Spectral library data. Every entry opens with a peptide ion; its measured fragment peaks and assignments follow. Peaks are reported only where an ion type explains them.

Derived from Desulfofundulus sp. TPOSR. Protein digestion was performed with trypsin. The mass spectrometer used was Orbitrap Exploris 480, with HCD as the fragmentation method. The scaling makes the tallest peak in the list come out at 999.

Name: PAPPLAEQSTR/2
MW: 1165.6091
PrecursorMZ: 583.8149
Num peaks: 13
141.103 56 a2
158.093 16 y1-NH3
169.098 64 b2
175.119 91 y1
451.243 167 y8(2+)
491.258 24 y4
499.769 999 y9(2+)
620.302 20 y5
691.340 52 y6
804.426 50 b8
901.477 211 y8
998.530 91 y9
1069.564 17 y10
Conf.: high